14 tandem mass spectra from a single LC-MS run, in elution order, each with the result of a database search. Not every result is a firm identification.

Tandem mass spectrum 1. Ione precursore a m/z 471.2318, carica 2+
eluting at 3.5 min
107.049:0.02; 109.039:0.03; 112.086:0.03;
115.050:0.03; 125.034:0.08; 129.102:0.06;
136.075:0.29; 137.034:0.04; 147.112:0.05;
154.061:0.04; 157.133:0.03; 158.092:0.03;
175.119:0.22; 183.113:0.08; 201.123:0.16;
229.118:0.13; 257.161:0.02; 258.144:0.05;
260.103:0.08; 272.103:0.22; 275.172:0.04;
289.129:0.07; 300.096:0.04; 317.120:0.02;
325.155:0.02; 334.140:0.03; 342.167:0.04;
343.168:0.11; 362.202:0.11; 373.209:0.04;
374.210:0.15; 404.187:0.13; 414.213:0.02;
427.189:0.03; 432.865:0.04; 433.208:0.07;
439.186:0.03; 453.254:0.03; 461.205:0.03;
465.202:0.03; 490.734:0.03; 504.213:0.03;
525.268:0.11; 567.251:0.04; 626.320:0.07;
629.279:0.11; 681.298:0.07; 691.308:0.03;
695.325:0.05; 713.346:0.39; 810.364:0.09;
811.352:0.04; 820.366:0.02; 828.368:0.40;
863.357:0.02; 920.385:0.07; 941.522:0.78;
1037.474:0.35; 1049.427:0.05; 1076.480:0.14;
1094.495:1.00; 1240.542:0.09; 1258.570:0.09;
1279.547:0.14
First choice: LDSTYSQK (secure)
Modified residues: none
Precursor mass error: -1.2 ppm
Intensity explained: 30%
Assignments: [(828.368, "y7"), (713.346, "y6"), (136.075, "immonium Y"), (201.123, "a2"), (229.118, "b2"), (525.268, "y4"), (362.202, "y3"), (810.364, "y7-H2O"), (626.320, "y5"), (129.102, "y1-H2O"), (258.144, "y2-NH3"), (695.325, "y6-H2O"), (147.112, "y1"), (275.172, "y2"), (811.352, "y7-NH3"), (257.161, "y2-H2O")]

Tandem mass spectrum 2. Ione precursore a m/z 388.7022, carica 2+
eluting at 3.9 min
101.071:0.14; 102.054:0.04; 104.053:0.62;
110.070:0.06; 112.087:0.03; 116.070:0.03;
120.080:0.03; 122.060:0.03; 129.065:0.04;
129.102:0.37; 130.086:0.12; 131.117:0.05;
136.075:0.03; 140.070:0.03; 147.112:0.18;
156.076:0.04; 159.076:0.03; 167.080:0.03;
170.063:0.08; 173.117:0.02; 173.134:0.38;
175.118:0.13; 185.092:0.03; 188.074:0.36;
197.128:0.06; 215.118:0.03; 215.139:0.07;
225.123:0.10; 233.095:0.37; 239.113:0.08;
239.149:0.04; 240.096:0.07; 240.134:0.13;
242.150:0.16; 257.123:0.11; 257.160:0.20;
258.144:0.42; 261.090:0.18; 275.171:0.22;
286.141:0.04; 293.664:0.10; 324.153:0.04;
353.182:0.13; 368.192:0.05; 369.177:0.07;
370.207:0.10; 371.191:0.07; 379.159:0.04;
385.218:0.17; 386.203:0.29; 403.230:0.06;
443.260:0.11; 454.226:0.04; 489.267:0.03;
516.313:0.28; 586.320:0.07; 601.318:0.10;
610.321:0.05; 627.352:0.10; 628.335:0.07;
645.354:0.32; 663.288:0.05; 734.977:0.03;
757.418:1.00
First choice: MELGAGAK (favoured)
Assignments: [(104.053, "immonium M"), (258.144, "y3-NH3"), (129.102, "y1-H2O"), (233.095, "a2"), (645.354, "y7"), (386.203, "y5-NH3"), (516.313, "y6"), (275.171, "y3"), (257.160, "y3-H2O"), (147.112, "y1"), (261.090, "b2"), (242.150, "internal LGA"), (130.086, "y1-NH3"), (257.123, "internal GAGA"), (371.191, "internal ELGA"), (403.230, "y5"), (102.054, "immonium E")]

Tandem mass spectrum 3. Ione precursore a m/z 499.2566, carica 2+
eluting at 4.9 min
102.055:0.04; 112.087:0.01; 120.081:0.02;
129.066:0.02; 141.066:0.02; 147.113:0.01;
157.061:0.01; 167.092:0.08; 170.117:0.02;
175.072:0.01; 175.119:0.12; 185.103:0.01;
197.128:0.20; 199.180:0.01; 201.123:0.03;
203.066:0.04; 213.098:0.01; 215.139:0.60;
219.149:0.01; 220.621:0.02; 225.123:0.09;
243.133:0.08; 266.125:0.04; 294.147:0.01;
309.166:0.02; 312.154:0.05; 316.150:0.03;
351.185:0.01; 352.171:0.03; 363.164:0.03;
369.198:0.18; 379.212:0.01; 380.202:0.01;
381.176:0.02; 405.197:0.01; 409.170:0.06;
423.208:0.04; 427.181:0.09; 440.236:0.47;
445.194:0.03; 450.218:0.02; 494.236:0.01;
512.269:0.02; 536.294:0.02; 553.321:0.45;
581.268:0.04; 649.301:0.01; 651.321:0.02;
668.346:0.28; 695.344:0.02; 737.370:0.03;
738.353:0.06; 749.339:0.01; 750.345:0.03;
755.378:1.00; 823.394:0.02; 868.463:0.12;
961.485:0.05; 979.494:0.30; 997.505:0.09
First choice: ELHVESQR (outside chance) or DDLTLHQR (outside chance)
More than one peptide fits the precursor and some of the fragments.
Assignments, taking the likeliest candidate: [(755.378, "y6"), (215.139, "a2"), (868.463, "y7"), (175.119, "y1"), (997.505, "precursor"), (225.123, "b2-H2O"), (243.133, "b2"), (738.353, "y6-NH3"), (102.055, "a1"), (737.370, "y6-H2O"), (316.150, "internal VES"), (823.394, "b7"), (112.087, "immonium R-NH3")]

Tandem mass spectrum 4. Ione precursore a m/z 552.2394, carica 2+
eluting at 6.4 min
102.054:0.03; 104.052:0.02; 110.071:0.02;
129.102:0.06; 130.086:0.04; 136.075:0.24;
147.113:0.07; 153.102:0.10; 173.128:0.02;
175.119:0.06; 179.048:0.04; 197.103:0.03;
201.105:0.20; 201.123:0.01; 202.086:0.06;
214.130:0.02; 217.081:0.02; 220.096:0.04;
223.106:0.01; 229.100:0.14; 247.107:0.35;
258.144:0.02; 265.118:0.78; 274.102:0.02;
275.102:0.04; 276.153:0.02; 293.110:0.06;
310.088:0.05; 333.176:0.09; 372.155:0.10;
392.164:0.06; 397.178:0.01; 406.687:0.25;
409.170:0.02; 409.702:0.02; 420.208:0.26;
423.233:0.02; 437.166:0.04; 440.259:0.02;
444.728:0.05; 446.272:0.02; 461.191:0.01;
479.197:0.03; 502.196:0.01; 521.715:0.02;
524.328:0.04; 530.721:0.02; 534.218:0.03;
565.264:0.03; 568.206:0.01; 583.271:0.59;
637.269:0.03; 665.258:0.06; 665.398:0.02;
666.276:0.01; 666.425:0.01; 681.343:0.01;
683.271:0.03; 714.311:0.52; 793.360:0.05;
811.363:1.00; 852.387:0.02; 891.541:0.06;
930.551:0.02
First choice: EYPMYSGEK (secure)
Modified residues: none
Precursor mass error: +0.1 ppm
Intensity explained: 74%
Assignments: [(811.363, "y7"), (265.118, "a2"), (583.271, "y5"), (714.311, "y6"), (420.208, "y4"), (136.075, "immonium Y"), (201.105, "internal PM-CO"), (229.100, "internal PM"), (372.155, "b3-H2O"), (333.176, "y3"), (147.113, "y1"), (129.102, "y1-H2O"), (392.164, "internal YPM"), (293.110, "b2"), (665.258, "internal PMYSGE"), (793.360, "y7-H2O"), (130.086, "y1-NH3"), (275.102, "b2-H2O"), (437.166, "internal YSGE"), (565.264, "y5-H2O"), (479.197, "internal PMYS"), (102.054, "a1"), (258.144, "y2-H2O"), (276.153, "y2"), (104.052, "immonium M"), (274.102, "internal SGE"), (397.178, "y7-H2O++")]

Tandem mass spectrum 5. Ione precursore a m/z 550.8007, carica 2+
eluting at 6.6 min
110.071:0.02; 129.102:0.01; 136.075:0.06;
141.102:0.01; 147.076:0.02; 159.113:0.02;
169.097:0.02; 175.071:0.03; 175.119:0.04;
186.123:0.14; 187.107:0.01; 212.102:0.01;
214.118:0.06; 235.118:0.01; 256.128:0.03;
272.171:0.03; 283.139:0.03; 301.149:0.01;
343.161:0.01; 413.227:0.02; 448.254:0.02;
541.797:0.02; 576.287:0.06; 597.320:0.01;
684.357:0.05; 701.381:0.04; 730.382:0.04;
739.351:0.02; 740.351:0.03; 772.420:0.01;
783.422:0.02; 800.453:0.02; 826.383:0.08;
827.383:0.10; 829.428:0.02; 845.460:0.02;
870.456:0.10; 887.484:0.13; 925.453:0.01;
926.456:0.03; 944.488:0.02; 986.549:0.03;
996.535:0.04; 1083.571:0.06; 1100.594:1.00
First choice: NVSVSWRPR (secure)
Modified residues: none
Precursor mass error: -1.7 ppm
Intensity explained: 68%
Assignments: [(1100.594, "precursor"), (186.123, "a2"), (887.484, "y7"), (870.456, "y7-NH3"), (214.118, "b2"), (684.357, "y5-NH3"), (701.381, "y5"), (175.119, "y1"), (986.549, "y8"), (283.139, "b3-H2O"), (272.171, "y2"), (541.797, "precursor-H2O++"), (800.453, "y6"), (783.422, "y6-NH3"), (829.428, "b7"), (597.320, "y4-NH3"), (301.149, "b3")]

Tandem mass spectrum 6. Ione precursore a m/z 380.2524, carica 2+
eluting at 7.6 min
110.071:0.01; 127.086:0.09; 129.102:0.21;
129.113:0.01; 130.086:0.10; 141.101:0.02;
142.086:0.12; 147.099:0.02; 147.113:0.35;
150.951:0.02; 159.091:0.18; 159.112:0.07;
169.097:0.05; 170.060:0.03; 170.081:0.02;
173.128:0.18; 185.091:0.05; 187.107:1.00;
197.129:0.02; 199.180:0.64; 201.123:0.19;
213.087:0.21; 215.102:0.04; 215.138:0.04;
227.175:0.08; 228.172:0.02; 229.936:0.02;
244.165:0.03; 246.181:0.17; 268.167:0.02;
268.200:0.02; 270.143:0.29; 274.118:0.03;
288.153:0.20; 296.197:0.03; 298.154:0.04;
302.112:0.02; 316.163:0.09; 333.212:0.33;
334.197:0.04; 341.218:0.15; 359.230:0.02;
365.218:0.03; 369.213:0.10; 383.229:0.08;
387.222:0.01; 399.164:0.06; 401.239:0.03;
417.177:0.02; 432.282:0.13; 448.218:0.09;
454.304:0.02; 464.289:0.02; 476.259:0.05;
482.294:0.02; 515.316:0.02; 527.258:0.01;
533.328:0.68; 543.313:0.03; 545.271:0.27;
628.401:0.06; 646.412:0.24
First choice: IITVSVK (probable)
Modified residues: none
Precursor mass error: +0.1 ppm
Intensity explained: 49%
Assignments: [(533.328, "y5"), (199.180, "a2"), (147.113, "y1"), (333.212, "y3"), (270.143, "internal TVS-H2O"), (646.412, "y6"), (129.102, "y1-H2O"), (288.153, "internal TVS"), (246.181, "y2"), (432.282, "y4"), (130.086, "y1-NH3"), (227.175, "b2"), (628.401, "y6-H2O"), (401.239, "internal ITVS"), (228.172, "y2-H2O"), (515.316, "y5-H2O"), (387.222, "internal TVSV")]

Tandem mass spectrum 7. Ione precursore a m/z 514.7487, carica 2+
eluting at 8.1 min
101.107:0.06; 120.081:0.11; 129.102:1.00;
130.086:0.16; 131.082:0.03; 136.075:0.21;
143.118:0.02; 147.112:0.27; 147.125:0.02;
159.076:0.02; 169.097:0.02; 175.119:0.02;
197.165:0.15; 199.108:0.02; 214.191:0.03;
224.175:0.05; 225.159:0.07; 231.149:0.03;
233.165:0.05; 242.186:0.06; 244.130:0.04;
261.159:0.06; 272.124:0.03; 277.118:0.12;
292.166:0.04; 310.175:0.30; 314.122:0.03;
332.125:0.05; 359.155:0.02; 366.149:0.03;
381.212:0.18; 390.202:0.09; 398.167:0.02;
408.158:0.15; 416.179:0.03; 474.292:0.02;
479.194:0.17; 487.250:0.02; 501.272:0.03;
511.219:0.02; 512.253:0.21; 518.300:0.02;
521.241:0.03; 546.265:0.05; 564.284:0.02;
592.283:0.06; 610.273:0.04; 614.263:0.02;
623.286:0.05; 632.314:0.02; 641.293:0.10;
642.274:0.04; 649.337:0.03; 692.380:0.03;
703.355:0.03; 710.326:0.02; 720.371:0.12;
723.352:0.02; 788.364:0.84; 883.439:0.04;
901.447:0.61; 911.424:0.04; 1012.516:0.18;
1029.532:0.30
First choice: none found

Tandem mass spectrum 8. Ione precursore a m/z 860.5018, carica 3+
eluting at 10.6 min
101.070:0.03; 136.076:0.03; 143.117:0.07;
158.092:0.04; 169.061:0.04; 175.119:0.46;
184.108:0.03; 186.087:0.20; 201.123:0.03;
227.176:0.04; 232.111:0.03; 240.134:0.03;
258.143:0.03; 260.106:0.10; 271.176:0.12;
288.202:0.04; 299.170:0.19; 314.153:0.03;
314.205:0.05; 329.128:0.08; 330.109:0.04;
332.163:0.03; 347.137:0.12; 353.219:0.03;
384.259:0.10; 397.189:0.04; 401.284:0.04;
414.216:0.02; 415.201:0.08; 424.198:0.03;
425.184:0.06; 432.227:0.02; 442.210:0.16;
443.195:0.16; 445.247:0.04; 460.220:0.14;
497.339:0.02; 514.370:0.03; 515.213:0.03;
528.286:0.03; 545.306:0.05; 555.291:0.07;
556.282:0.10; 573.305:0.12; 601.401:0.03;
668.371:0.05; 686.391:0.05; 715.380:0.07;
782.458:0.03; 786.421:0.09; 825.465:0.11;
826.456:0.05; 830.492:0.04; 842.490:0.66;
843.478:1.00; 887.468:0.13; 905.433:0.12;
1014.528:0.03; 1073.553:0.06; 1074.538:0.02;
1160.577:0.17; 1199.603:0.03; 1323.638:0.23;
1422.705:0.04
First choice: unidentified

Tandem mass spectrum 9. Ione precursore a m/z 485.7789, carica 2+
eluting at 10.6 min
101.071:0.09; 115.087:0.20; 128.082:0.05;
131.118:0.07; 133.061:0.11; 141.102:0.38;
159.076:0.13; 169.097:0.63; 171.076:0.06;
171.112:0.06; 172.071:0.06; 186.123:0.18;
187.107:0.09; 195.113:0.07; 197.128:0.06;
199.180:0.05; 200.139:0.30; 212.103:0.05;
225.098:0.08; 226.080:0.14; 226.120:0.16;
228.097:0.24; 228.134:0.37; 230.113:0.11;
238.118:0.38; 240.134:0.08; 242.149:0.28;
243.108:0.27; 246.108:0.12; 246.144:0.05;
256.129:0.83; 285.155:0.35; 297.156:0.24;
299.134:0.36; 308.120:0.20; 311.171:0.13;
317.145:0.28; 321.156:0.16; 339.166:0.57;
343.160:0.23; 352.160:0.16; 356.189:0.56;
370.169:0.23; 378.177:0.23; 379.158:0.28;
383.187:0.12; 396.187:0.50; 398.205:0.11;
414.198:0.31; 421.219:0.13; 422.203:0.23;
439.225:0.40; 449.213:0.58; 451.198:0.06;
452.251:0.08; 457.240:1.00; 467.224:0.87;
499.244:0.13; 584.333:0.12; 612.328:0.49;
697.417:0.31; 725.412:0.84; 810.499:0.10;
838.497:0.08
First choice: NRPMILIGG (uncertain)
Assignments: [(725.412, "b6"), (612.328, "b5"), (228.134, "y3-H2O"), (697.417, "a6"), (499.244, "b4"), (584.333, "a5"), (133.061, "y2"), (810.499, "a7"), (838.497, "b7"), (246.144, "y3")]

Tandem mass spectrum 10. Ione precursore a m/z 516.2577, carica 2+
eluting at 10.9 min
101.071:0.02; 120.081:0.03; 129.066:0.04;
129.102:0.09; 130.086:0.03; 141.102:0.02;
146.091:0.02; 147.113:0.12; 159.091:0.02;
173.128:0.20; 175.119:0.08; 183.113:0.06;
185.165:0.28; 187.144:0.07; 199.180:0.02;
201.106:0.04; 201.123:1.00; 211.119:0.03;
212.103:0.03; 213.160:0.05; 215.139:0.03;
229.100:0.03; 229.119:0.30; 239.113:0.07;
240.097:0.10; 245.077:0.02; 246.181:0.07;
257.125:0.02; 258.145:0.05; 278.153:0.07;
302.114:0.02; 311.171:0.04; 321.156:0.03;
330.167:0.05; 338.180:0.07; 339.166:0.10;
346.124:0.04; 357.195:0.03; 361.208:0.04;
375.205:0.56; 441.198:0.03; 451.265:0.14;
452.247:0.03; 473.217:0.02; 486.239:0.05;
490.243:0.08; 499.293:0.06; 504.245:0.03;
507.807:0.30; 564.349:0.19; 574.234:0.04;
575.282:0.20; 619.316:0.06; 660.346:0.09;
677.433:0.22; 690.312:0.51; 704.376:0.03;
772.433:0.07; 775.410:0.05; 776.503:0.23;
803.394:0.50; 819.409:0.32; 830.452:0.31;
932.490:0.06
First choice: DLLDAEPMK (secure)
Modified residues: none
Precursor mass error: +0.3 ppm
Intensity explained: 47%
Assignments: [(201.123, "a2"), (375.205, "y3"), (690.312, "y6"), (803.394, "y7"), (229.119, "b2"), (575.282, "y5"), (147.113, "y1"), (129.102, "y1-H2O"), (278.153, "y2"), (486.239, "y4-H2O"), (201.106, "internal PM-CO"), (229.100, "internal PM"), (357.195, "y3-H2O"), (130.086, "y1-NH3"), (504.245, "y4")]

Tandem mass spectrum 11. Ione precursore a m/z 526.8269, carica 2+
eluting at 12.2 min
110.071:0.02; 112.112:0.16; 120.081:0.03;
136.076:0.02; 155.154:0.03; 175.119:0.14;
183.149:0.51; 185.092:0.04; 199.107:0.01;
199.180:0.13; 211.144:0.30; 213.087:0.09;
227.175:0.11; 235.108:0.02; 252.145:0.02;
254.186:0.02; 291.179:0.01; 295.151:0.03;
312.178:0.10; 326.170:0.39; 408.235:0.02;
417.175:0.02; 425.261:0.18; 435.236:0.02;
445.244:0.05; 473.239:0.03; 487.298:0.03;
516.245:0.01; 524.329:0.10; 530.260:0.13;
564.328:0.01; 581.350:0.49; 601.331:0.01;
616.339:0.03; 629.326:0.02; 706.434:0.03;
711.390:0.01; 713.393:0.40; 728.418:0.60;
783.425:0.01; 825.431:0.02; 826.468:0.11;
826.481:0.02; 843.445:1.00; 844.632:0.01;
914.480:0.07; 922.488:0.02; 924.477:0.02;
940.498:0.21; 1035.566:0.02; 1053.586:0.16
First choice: LILPELQAR (probable)
Modified residues: none
Precursor mass error: +0.3 ppm
Intensity explained: 14%
Assignments: [(713.393, "y6"), (175.119, "y1"), (199.180, "a2"), (227.175, "b2"), (487.298, "y4"), (616.339, "y5"), (826.481, "y7")]

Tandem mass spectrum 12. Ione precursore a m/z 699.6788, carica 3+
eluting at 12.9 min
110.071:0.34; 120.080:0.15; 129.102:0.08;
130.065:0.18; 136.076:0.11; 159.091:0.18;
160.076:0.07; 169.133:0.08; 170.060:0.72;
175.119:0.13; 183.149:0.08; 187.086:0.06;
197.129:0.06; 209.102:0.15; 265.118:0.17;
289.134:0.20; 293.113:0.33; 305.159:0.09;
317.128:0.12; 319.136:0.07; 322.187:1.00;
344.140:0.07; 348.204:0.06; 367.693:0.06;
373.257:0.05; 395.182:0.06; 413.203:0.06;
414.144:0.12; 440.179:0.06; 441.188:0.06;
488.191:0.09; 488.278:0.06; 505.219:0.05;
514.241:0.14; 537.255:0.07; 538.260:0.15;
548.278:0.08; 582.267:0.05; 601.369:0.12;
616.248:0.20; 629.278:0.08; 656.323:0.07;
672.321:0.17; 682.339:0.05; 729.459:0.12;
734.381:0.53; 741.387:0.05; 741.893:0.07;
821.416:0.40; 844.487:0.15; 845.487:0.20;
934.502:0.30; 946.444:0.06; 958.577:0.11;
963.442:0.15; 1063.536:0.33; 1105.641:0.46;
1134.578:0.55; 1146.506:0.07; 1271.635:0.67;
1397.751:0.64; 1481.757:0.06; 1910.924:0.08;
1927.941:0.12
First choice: none found

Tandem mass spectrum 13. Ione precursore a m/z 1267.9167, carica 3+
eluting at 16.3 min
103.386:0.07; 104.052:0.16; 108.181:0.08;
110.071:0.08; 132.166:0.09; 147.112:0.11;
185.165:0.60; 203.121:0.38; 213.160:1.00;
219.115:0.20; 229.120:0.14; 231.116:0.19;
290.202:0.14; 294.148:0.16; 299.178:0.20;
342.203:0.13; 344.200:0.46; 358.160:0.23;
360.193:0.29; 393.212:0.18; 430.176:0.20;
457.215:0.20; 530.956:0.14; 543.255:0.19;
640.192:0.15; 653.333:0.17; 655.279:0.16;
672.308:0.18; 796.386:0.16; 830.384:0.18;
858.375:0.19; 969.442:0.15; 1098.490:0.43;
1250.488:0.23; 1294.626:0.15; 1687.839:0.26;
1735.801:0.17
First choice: VLMVEEPSMNLEWLYGC[+57.0215]PPPYHTFEEPVYM[+15.9949]K (uncertain)
Assignments: [(213.160, "b2"), (185.165, "a2"), (344.200, "b3"), (360.193, "internal PVY"), (358.160, "internal VEE"), (430.176, "internal PSMN"), (457.215, "y3"), (543.255, "internal NLEW"), (393.212, "y3-CH4SO"), (653.333, "y5"), (294.148, "y2"), (104.052, "immonium M"), (147.112, "y1"), (110.071, "immonium H")]

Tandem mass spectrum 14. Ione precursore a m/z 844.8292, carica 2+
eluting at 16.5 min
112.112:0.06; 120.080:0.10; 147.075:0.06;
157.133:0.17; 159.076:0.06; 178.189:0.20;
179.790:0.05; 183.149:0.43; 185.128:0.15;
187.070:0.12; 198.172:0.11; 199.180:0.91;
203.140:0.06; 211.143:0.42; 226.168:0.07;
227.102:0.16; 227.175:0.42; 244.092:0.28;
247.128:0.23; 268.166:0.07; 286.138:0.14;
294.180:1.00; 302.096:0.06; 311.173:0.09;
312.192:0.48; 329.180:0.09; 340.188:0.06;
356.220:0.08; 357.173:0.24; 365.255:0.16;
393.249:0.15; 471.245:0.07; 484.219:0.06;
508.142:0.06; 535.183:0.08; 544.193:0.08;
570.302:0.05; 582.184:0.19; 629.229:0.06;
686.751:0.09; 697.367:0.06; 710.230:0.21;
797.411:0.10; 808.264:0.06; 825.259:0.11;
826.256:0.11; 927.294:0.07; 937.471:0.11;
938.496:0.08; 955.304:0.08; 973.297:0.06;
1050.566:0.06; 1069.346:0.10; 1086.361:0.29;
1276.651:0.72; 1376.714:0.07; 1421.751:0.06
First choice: no reliable match

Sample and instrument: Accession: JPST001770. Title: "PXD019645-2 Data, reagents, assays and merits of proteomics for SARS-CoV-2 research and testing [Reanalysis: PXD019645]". The study provides deep-scale proteomes of cell lines used in SARS-CoV-2 research (Calu-3, Caco-2, ACE2-transfected A549 and Vero E6) and follows proteome changes in Vero E6 cells on viral infection. It also builds spectral libraries for DIA and PRM assays of SARS-CoV-2 proteins. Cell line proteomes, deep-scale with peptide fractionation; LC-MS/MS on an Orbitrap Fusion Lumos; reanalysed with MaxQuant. Enzymatic digestion was performed using trypsin. Measurements were performed with Orbitrap Fusion Lumos as the instrument.